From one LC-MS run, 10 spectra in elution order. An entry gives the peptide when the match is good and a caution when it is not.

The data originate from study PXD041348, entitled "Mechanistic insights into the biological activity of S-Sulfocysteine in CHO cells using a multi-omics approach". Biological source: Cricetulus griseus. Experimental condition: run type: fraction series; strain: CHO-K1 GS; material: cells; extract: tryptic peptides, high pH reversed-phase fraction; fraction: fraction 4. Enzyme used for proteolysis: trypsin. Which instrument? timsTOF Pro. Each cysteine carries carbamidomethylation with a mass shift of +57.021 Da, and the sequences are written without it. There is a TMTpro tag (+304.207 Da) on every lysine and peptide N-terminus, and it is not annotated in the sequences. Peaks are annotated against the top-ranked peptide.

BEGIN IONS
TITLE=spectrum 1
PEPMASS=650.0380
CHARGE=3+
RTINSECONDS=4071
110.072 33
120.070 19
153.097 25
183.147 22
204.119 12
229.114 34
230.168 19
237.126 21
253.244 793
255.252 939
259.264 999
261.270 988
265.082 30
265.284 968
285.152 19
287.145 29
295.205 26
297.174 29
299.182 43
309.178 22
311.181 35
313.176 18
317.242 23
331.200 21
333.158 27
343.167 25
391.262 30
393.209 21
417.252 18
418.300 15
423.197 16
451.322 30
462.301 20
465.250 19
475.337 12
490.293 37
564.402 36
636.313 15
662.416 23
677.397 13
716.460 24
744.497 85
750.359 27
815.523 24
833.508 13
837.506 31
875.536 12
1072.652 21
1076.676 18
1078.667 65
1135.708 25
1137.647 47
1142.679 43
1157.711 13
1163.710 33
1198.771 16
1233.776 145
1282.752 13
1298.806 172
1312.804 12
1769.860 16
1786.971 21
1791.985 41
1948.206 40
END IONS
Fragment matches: 451.32 = y1, 662.42 = y3, 875.54 = y5, 1198.77 = y8, 1312.80 = y9, 465.25 = b1, 636.31 = b3, 750.36 = b4
Peptide matches: {"CGNNPLIGRPNK": "fairly confident"}
Elemental formula: C71[13C]14H144N22[15N]4O23S; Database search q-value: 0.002; Observed mass: 1947.092 Da; Residues the ladder does not order: G2-N3, P5-I7, G8-R9, P10-N11

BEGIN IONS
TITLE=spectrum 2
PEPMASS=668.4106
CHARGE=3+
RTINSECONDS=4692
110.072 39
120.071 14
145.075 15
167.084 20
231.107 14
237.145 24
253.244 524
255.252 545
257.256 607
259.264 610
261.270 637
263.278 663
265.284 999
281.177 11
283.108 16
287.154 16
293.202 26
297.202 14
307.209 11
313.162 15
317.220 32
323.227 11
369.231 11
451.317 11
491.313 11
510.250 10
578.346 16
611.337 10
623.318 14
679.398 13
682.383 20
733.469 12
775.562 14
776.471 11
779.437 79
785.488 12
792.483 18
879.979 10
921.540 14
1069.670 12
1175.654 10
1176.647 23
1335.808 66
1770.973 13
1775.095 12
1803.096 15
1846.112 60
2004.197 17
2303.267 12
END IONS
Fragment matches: 451.32 = y1, 682.38 = y3, 779.44 = y4, 491.31 = b2, 578.35 = b3, 679.40 = b4, 792.48 = b5
Peptide matches: {"SVSTLKPCAK": "fairly confident"}
Elemental formula: C70[13C]21H158N16[15N]6O24S; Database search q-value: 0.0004; Observed mass: 2002.210 Da; Residues the ladder does not order: S1-V2, C8-A9

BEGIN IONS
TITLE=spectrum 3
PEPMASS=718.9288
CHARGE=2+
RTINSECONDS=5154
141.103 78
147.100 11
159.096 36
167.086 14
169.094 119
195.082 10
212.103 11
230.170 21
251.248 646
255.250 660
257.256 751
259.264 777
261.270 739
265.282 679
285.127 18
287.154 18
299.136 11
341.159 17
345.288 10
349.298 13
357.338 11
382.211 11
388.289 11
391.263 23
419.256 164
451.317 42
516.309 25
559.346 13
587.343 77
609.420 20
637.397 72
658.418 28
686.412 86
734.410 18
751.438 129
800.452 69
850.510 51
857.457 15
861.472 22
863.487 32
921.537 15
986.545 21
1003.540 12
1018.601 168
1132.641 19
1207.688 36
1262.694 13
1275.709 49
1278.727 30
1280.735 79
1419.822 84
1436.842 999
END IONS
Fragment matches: 451.32 = y1, 637.40 = y2, 751.44 = y3, 850.51 = y4, 921.54 = y5, 1018.60 = y6, 419.26 = b1, 516.31 = b2, 587.34 = b3, 686.41 = b4, 800.45 = b5, 986.55 = b6, 734.41 = y3-NH3, 391.26 = a1, 559.35 = a3, 658.42 = a4, 1436.84 = precursor
Peptide matches: {"NPAVNWK": "fairly confident"}
Elemental formula: C54[13C]14H107N13[15N]4O16; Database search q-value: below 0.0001; Observed mass: 1435.843 Da; Residues the ladder does not order: none

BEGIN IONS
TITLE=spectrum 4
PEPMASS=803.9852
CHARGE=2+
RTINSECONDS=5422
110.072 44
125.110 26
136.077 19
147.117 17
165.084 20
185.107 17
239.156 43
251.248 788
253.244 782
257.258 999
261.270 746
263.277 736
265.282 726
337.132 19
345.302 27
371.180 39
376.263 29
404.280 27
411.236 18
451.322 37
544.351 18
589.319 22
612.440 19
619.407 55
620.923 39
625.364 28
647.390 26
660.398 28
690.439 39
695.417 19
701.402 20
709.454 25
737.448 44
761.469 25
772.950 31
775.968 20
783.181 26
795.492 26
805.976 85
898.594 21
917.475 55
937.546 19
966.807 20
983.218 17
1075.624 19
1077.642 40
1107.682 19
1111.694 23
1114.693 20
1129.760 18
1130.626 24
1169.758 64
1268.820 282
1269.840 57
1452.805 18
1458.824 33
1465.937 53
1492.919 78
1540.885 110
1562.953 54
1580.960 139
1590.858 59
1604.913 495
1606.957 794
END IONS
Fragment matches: 451.32 = y1, 619.41 = y3, 690.44 = y4, 761.47 = y5, 1075.62 = y8, 404.28 = b1, 660.40 = b4, 1606.96 = precursor
Peptide matches: {"VQGAWAAPAK": "fairly confident"}
Elemental formula: C62[13C]14H121N15[15N]4O18; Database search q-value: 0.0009; Observed mass: 1605.956 Da; Residues the ladder does not order: G3-A4, P8-A9

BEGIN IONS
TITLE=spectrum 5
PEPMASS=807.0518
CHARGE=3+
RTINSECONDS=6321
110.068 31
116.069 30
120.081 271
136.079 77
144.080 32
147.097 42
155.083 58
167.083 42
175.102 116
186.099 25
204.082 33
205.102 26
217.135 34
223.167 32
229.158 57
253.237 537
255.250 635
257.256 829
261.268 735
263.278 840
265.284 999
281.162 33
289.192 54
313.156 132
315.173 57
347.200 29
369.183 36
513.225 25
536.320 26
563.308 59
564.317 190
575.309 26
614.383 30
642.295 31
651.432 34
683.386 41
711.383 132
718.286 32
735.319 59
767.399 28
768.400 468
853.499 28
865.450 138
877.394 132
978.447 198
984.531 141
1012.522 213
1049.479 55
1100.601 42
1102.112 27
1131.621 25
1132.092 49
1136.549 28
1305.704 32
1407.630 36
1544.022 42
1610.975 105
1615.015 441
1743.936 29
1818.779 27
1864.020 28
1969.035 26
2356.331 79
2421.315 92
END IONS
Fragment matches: 735.32 = y6, 877.39 = y8, 978.45 = y9, 1049.48 = y10, 1407.63 = y14, 564.32 = b2, 711.38 = b3, 768.40 = b4, 865.45 = b5, 1012.52 = b6, 718.29 = y6-NH3, 536.32 = a2, 683.39 = a3, 984.53 = a6, 120.08 = imm. F
Peptide matches: {"QMFGPFPSSSATAACNATNR": "fairly confident"}
Elemental formula: C96[13C]7H160N28[15N]2O33S2; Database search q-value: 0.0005; Observed mass: 2418.134 Da; Residues the ladder does not order: Q1-M2, P7-S10, C15-R20

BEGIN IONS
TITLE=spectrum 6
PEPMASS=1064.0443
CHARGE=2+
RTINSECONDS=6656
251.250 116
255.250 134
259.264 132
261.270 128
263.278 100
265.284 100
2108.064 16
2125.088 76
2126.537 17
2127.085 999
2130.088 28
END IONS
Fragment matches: 2127.09 = precursor
Peptide matches: {"VFFTCNACGESVK": "tentative"}
Observed mass: 2126.074 Da

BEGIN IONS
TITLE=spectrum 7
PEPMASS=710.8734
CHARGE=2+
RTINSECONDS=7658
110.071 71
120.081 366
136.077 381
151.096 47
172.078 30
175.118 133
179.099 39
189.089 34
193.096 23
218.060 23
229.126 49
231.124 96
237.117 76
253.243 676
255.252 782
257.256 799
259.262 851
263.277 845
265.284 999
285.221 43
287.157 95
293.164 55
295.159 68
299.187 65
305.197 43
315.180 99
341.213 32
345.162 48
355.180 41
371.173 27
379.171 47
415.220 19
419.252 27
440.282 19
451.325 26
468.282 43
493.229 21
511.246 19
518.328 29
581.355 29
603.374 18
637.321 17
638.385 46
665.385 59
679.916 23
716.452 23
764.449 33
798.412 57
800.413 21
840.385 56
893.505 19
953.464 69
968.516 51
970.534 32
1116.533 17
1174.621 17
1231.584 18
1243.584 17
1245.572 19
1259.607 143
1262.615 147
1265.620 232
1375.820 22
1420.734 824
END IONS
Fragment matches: 175.12 = y1, 840.39 = y7, 953.46 = y8, 468.28 = b1, 581.36 = b2, 638.39 = b3, 798.41 = b4, 968.52 = b6, 493.23 = y4-NH3, 440.28 = a1, 1420.73 = precursor, 120.08 = imm. F, 136.08 = imm. Y
Peptide matches: {"YLGCLGMFR": "fairly confident"}
Elemental formula: C58[13C]7H102N14[15N]2O15S2; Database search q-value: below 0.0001; Observed mass: 1419.732 Da; Residues the ladder does not order: L5-G6, M7-F8

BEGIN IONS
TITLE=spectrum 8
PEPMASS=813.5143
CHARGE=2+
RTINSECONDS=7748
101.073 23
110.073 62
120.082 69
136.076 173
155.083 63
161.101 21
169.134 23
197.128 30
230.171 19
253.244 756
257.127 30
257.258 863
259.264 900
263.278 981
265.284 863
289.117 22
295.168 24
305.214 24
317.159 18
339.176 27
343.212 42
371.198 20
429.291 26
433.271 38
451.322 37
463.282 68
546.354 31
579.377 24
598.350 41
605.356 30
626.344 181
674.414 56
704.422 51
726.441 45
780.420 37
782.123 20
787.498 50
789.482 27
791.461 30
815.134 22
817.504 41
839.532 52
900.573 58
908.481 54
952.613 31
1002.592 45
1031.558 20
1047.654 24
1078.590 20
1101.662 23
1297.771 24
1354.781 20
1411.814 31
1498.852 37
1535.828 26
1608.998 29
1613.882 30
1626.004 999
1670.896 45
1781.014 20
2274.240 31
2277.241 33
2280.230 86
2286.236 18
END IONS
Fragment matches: 451.32 = y1, 579.38 = y2, 726.44 = y3, 839.53 = y4, 952.61 = y5, 433.27 = b1, 546.35 = b2, 674.41 = b3, 787.50 = b4, 900.57 = b5, 1047.65 = b6, 120.08 = imm. F, 305.21 = cleaved tag
Peptide matches: {"QLQILFQK": "fairly confident"}
Elemental formula: C64[13C]14H130N14[15N]4O18; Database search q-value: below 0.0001; Observed mass: 1625.014 Da; Residues the ladder does not order: none

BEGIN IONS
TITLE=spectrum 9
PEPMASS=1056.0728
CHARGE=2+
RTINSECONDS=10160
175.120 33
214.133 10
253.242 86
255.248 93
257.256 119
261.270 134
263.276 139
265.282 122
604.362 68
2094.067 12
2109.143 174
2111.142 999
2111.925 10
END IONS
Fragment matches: 175.12 = y1, 604.36 = b3, 2111.14 = precursor
Peptide matches: {"LADPGSFDSNAFALLLR": "tentative"}
Observed mass: 2110.131 Da

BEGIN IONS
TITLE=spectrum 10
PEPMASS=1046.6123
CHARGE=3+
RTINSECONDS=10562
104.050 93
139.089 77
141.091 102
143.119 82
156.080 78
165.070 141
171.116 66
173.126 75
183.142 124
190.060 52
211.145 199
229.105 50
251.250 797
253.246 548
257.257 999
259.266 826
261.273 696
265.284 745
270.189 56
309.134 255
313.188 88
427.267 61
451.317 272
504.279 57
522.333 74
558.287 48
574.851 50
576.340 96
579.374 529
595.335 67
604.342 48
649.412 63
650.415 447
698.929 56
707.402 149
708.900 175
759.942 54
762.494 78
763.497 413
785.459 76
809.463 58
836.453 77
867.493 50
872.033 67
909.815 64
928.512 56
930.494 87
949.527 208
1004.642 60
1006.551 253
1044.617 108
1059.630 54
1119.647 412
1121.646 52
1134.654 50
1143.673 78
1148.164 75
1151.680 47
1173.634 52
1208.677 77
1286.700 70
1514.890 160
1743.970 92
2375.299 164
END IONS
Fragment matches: 451.32 = y1, 579.37 = y3, 650.42 = y4, 763.50 = y5, 1004.64 = y7, 1151.68 = y8, 576.34 = y8²⁺, 707.40 = b4, 836.45 = b5, 949.53 = b6, 1006.55 = b7, 1119.65 = b8, 2375.30 = b20, 1134.65 = y8-NH3, 313.19 = int. LAGA, 104.05 = imm. M
Peptide matches: {"GTLMELGISPIVTSGLIM[Oxidation]QLLAGAK": "fairly confident"}
Elemental formula: C128[13C]14H247N29[15N]4O40S2; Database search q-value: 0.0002; Observed mass: 3136.815 Da; Residues the ladder does not order: G1-M4, S9-I17, Q19-L20, G23-A24